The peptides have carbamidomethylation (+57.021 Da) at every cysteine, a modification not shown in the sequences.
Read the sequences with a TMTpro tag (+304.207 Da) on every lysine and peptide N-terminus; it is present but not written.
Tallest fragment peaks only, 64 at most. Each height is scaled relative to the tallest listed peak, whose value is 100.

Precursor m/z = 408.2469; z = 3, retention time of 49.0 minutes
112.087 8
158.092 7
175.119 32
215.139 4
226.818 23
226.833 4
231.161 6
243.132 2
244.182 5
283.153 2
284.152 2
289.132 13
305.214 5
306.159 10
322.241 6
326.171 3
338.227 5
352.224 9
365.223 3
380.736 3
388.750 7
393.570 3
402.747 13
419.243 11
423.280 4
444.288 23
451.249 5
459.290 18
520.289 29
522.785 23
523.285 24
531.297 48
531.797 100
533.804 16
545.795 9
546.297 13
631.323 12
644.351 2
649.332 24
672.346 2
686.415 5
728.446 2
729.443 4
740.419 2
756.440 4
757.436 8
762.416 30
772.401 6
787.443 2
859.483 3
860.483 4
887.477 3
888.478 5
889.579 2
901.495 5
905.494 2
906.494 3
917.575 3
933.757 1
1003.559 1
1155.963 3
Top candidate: RIETLMR
Estimated probability: 99%
Also possible: -
Modifications: only the fixed ones
Theoretical neutral mass: 1221.7188 Da
Matched intensity: 37%
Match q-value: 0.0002
Precursor neutral mass: 1221.719 Da
Identified fragments:
  175.119 y1
  306.159 y2
  419.243 y3
  520.289 y4
  649.332 y5
  762.416 y6
  231.161 b1++
  352.224 b3++
  402.747 b4++
  917.575 b5
  459.290 b5++
  158.092 y1-NH3
  289.132 y2-NH3
  631.323 y5-H2O
  686.415 b3-NH3
  889.579 a5
  112.087 immonium R-NH3
  305.214 cleaved tag

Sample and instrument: Enzymatic digestion was performed using trypsin. Run on Orbitrap Fusion Lumos.